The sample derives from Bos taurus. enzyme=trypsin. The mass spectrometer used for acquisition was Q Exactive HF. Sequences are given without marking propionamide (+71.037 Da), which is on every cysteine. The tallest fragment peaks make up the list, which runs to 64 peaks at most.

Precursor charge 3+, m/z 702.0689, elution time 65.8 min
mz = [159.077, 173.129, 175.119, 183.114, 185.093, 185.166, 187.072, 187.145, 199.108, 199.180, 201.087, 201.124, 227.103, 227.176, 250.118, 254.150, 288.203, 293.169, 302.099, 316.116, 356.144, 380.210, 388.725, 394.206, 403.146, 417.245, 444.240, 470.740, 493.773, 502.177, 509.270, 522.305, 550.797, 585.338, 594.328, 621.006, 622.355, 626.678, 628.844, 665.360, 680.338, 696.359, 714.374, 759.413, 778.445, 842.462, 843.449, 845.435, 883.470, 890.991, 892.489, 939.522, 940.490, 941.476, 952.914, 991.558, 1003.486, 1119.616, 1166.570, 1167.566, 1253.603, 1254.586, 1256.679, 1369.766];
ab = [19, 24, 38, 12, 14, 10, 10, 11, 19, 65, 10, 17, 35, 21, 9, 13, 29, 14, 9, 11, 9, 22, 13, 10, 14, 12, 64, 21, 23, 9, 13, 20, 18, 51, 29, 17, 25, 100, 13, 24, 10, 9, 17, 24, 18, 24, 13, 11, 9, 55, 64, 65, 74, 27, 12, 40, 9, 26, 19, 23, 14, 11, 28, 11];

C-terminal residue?
R = arginine.

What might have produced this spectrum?
IIPPGSGIIHQVNLE[+14.0157]YLAR - 90%

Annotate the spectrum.
175.119 (y1); 522.305 (y4); 665.360 (y5); 778.445 (y6); 892.489 (y7); 991.558 (y8); 1119.616 (y9); 1256.679 (y10); 628.844 (y10^2); 1369.766 (y11); 842.462 (y15^2); 890.991 (y16^2); 594.328 (y16^3); 939.522 (y17^2); 626.678 (y17^3); 227.176 (b2); 622.355 (b7); 199.180 (a2); 509.270 (int PPGSGI)